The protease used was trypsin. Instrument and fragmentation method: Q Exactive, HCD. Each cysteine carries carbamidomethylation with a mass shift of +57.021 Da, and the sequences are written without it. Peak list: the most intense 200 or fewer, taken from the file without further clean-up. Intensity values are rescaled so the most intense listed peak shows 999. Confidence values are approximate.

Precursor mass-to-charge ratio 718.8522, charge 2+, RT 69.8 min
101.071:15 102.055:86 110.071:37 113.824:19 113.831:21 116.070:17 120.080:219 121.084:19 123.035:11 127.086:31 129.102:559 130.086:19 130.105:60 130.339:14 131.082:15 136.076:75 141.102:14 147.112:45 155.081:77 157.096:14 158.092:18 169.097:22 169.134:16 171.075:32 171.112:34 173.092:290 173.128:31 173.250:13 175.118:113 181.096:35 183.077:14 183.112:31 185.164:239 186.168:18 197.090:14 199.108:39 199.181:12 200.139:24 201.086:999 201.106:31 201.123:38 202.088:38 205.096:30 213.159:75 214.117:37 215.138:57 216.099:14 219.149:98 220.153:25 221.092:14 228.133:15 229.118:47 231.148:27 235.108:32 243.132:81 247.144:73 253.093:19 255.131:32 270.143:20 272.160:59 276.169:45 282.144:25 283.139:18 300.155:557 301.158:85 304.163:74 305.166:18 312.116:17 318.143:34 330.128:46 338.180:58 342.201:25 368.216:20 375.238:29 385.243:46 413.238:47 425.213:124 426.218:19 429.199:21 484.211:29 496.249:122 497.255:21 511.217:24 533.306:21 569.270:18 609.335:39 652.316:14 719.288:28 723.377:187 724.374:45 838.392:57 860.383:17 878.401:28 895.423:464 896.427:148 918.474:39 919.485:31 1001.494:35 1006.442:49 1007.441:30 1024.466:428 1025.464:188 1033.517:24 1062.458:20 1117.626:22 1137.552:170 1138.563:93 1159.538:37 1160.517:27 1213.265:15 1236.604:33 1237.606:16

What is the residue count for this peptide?
Length: 13 residues.

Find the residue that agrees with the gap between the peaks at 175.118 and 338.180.
The observed gap, 163.062, agrees with the residue mass of tyrosine (Y), 163.063.

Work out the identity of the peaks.
immonium E at 102.055; immonium Y at 136.076; y1-NH3 at 158.092; a2 at 173.092; y1 at 175.118; b2-H2O at 183.077; int. VI-CO at 185.164; int. VI-CO iso1 at 186.168; int. NL-CO at 200.139; b2 at 201.086; int. EV-CO at 201.123; b2 iso1 at 202.088; int. VI at 213.159; int. IE-CO at 215.138; int. NL at 228.133; int. EV at 229.118; int. IE at 243.132; a3 at 272.160; b3-H2O at 282.144; b3 at 300.155; b3 iso1 at 301.158; y2 at 338.180; int. EVI at 342.201; a4 at 385.243; b4 at 413.238; y3 at 425.213; y3 iso1 at 426.218; y4 at 496.249; y4 iso1 at 497.255; y5 at 609.335; y6 at 723.377; y6 iso1 at 724.374; y8-NH3 at 878.401; y8 at 895.423; y8 iso1 at 896.427; y9 at 1024.466; y9 iso1 at 1025.464; y10 at 1137.552; y10 iso1 at 1138.563

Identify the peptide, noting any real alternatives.
AEVIEGDNLASYR (confidence 99%)

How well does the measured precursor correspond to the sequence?
With a calculated m/z of 718.8544, the error comes to -3.1 ppm.

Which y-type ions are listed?
y1, y2, y3, y4, y5, y6, y8, y9 and y10.

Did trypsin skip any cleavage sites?
None were missed.

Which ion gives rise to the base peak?
The annotation at m/z 201.086 is b2, which stands for the first 2 residues (AE), charge 1+.